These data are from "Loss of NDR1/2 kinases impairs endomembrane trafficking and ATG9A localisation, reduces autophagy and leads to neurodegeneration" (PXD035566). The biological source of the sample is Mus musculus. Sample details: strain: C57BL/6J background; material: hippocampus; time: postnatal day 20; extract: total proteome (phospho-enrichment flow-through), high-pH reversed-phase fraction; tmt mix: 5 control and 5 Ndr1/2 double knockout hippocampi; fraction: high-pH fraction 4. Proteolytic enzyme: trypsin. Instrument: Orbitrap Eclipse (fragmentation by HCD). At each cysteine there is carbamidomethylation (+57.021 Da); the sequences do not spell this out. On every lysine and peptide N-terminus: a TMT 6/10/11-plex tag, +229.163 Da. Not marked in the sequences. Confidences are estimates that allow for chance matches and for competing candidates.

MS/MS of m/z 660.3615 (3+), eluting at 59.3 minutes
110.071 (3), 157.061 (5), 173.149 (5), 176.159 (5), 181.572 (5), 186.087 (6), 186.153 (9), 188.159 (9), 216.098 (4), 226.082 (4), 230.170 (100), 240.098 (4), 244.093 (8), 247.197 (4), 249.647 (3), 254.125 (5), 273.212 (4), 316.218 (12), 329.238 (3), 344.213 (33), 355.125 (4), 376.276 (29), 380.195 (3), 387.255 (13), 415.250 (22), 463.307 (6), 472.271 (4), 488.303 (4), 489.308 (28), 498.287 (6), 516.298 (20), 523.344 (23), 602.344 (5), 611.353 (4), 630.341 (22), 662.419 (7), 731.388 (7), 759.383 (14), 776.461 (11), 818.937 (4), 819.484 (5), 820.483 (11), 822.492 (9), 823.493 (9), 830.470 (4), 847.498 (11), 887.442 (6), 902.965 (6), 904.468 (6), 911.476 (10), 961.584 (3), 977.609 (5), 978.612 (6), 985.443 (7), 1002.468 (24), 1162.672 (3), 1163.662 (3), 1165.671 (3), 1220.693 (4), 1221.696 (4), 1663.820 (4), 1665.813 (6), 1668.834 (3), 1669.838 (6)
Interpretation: NATNEQDLANRFK (very high)
Elemental formula: C79[13C]8H141N23[15N]2O27
Calculated monoisotopic mass: 1978.0638 Da
Species: Mus musculus
Peak labels: 186.087 is internal-AN; 216.098 is internal-TN; 226.082 is internal-NE-H2O; 230.170 is tag ion; 244.093 is internal-NE; 316.218 is a1; 344.213 is b1; 376.276 is y1; 387.255 is a2; 415.250 is b2; 488.303 is a3; 489.308 is y6++; 498.287 is b3-H2O; 516.298 is b3; 523.344 is y2; 602.344 is y8-NH3++; 630.341 is b4; 662.419 is y3-NH3; 731.388 is a5; 759.383 is b5; 776.461 is y4-NH3; 847.498 is y5-NH3; 887.442 is b6; 977.609 is y6; 978.612 is y6 isotope; 985.443 is b7-NH3; 1002.468 is b7; 1220.693 is y8; 1221.696 is y8 isotope